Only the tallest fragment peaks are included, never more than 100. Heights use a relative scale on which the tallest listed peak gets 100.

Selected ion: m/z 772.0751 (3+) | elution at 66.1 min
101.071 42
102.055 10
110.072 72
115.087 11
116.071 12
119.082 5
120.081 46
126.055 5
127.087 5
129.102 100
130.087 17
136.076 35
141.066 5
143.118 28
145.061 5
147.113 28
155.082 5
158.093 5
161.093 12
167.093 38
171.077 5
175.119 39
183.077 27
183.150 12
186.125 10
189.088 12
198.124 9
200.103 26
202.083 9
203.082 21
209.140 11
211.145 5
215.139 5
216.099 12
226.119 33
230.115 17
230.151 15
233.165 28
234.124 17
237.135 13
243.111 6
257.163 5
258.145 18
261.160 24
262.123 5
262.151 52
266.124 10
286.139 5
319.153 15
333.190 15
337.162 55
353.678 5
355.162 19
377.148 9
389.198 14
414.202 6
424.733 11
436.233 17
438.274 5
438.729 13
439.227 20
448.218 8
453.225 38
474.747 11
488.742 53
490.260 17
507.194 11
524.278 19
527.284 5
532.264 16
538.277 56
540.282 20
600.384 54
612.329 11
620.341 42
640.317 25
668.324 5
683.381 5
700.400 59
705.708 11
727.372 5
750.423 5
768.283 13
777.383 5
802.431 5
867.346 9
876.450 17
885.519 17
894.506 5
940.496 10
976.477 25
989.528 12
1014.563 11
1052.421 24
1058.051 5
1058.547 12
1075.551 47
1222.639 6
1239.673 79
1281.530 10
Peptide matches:
1. AQHVFQH(+57.02)AVPQEGKPITNQK 75%
2. something unlisted 25%
Precursor neutral mass: 2313.203 Da
Fragment annotation:
  101.071 Imm-Q
  102.055 Imm-E
  110.072 Imm-H
  120.081 Imm-F
  129.102 y1-H2O
  130.087 y1-NH3
  147.113 y1
  183.077 b2-NH3
  183.150 int. PI-CO
  186.125 int. GK
  198.124 int. PQ-CO
  200.103 b2
  209.140 int. HV-CO
  211.145 int. PI
  215.139 int. IT
  216.099 int. TN
  226.119 int. PQ
  237.135 int. HV
  243.111 int. NQ
  257.163 y2-H2O
  258.145 y2-NH3
  266.124 int. QH
  319.153 b3-H2O
  337.162 b3
  355.162 int. PQE
  436.233 b4
  453.225 b7++
  488.742 b8++
  490.260 y4
  538.277 b9++
  540.282 int. PQEGK
  620.341 y11++
  683.381 y6-NH3
  700.400 y6
  705.708 y18+++
  802.431 y14++
  885.519 y8
  976.477 b8
  989.528 y17++
  1014.563 y9
  1058.051 y18++
  1075.551 b9
  1222.639 y11-NH3
  1239.673 y11

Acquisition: organism=Homo sapiens. The sample: material: skin stratum corneum (tape strip); clinical group: actinic keratosis lesion. Peptides were produced with trypsin as the protease. Data were collected with HCD fragmentation on Q Exactive.